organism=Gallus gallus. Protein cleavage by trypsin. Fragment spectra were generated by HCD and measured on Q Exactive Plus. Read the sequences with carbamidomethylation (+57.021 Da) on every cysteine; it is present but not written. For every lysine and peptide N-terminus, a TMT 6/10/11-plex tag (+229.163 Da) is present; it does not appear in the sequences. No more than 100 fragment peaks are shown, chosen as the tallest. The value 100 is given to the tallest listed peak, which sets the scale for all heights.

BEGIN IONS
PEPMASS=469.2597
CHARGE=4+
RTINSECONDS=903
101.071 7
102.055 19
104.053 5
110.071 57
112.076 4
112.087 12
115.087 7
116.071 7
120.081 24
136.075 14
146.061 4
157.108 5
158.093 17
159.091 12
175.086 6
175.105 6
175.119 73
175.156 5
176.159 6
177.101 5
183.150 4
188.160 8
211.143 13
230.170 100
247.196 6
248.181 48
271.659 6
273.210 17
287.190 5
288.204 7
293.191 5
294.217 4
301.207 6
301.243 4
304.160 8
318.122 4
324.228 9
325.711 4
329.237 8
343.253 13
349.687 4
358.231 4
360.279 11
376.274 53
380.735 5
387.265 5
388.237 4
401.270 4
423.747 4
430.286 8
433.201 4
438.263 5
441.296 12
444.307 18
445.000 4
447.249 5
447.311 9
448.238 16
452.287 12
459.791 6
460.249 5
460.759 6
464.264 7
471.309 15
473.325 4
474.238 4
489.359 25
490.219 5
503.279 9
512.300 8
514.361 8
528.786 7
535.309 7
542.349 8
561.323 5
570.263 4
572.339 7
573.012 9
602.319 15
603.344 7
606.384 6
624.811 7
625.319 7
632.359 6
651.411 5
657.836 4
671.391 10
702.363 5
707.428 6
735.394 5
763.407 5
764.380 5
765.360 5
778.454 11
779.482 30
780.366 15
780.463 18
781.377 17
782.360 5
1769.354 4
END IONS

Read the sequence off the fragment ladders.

A precursor at m/z 469.2597 with charge 4+ means a neutral mass of 1873.010 Da.

Take water plus a proton (19.018) as the start and read the y series from the C-terminus:
y1 175.119: +156.101 = R
y2 304.160: +129.041 = E
y3 433.201: +129.041 = E
y4 570.263: +137.062 = H
From the last y ion to the whole peptide (MH+): 1303.75 = a gap (residues unknown)

b series from the N-terminal end, starting value H+ (1.007):
b1 343.253: +342.246 = L/I with the terminal +229.16
b2 471.309: +128.056 = Q
b3 542.349: +71.040 = A
b4 671.391: +129.042 = E

Between the cleavages of b 671.391 and y 570.263, by the precursor mass: 633.37 = a gap (residues unknown)

Reading, N- to C-terminus: LQAE<gap 633.37>HEER (unresolved stretches are given as masses). I and L are not distinguished.

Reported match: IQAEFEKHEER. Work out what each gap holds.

The gap of 633.37 is FEK(+229.16), calculated 633.369.
Calculated mass 1873.010 Da; observed 1873.010 Da.

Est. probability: 99%
What each peak is:
mz,ion
230.170,tag ion
175.119,y1
110.071,immonium H
120.081,immonium F
102.055,immonium E
158.093,y1-NH3
471.309,b2
602.319,y7++
343.253,b1
112.087,immonium R-NH3
671.391,b4
304.160,y2
542.349,b3
101.071,immonium Q
464.264,y5++
528.786,y6++
702.363,y9++
157.108,y1-H2O
433.201,y3
570.263,y4
657.836,y8-H2O++